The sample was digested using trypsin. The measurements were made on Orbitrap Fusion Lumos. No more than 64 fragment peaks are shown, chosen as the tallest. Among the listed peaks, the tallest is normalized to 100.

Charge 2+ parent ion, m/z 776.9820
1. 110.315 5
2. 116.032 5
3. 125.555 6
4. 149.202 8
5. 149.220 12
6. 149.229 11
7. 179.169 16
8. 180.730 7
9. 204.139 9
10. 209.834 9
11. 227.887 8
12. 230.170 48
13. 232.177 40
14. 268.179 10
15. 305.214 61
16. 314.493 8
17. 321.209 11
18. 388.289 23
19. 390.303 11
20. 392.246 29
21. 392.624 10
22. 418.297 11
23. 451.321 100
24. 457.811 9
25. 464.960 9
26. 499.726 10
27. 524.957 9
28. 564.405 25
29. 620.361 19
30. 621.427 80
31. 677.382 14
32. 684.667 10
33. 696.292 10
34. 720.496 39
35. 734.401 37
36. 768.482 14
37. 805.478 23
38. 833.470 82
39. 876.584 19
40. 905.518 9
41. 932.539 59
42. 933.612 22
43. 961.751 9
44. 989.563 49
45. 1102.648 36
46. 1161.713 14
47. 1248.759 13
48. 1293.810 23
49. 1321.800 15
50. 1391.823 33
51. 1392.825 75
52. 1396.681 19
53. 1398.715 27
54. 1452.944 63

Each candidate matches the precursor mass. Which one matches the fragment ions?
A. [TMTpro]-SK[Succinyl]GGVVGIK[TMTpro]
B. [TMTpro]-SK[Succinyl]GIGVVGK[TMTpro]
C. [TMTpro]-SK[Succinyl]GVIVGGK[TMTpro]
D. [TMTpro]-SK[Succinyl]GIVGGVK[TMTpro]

A; [TMTpro]-SK[Succinyl]GGVVGIK[TMTpro]. A count of matched b and y ions gives 15 for A, 8 for B, 8 for C and 8 for D.

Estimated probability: 90%
Peak identities:
intact tag 305.214
b1+ 392.246
y1+ 451.321
y2+ 564.405
b2+ 620.361
y3+ 621.427
b3+ 677.382
y4+ 720.496
b4+ 734.401
a5+ 805.478
b5+ 833.470
y6+ 876.584
b6+ 932.539
y7+ 933.612
b7+ 989.563
b8+ 1102.648
y8+ 1161.713